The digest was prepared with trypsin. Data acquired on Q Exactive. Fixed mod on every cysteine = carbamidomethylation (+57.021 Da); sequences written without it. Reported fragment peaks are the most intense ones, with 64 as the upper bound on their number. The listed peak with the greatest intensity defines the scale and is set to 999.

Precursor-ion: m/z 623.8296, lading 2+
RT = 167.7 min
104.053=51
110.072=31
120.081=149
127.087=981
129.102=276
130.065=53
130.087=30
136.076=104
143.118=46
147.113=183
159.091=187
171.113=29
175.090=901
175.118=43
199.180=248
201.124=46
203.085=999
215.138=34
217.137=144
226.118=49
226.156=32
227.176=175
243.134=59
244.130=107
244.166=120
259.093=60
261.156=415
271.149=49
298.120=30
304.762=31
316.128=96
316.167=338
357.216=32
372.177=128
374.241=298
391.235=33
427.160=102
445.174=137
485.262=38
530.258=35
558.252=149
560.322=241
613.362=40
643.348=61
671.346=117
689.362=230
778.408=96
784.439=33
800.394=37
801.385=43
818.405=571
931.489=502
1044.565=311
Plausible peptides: {"AMLLEEWLNK": "99%"}
Modified residues: none
Monoisotopic mass: 1245.6427 Da
Share of listed intensity explained: 76%
Bond coverage: 8 of 9
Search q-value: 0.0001
Precursor neutral mass: 1245.645 Da
Peak annotations: 104.053: immonium M | 129.102: y1-H2O | 130.087: y1-NH3 | 147.113: y1 | 159.091: immonium W | 175.090: a2 | 199.180: int. LL-CO | 203.085: b2 | 215.138: int. LE-CO | 227.176: int. LL | 243.134: int. LE | 244.130: y2-NH3 | 259.093: int. EE | 261.156: y2 | 298.120: int. EW-H2O | 316.128: int. EW | 316.167: b3 | 357.216: y3-NH3 | 372.177: int. LEE | 374.241: y3 | 427.160: int. EEW-H2O | 445.174: int. EEW | 485.262: int. LLEE | 558.252: int. LEEW | 560.322: y4 | 671.346: y5-H2O | 689.362: y5 | 800.394: y6-H2O | 801.385: y6-NH3 | 818.405: y6 | 931.489: y7 | 1044.565: y8